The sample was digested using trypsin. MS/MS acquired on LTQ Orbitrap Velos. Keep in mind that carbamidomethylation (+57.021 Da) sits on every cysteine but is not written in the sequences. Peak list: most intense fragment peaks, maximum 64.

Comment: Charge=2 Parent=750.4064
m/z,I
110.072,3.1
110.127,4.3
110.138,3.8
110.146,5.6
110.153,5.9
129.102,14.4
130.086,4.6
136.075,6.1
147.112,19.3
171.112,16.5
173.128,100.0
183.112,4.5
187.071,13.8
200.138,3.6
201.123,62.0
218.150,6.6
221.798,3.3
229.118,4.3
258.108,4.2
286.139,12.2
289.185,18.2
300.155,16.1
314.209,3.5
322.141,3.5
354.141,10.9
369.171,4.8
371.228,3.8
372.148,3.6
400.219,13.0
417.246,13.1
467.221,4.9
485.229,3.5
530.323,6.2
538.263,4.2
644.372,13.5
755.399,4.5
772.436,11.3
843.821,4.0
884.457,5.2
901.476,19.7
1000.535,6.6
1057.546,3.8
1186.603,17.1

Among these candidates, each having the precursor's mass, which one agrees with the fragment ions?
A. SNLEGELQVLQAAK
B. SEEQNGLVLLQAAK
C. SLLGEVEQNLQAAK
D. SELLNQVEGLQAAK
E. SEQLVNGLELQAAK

C (SLLGEVEQNLQAAK). Per candidate, the matched b and y ions number 5 for A, 5 for B, 13 for C, 6 for D and 5 for E.

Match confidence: high
Fragment annotation:
129.102  y1-H2O+
130.086  y1-NH3+
147.112  y1+
171.112  internal LG
173.128  a2+
183.112  b2-H2O+
187.071  internal GE
200.138  y2-H2O+
201.123  b2+
218.150  y2+
229.118  internal EV
258.108  internal EQ
286.139  internal GEV
289.185  y3+
300.155  internal LGE
314.209  b3+
354.141  internal EQN-H2O
371.228  b4+
372.148  internal EQN
400.219  y4-NH3+
417.246  y4+
530.323  y5+
644.372  y6+
755.399  y7-NH3+
772.436  y7+
884.457  y8-NH3+
901.476  y8+
1000.535  y9+
1186.603  y11+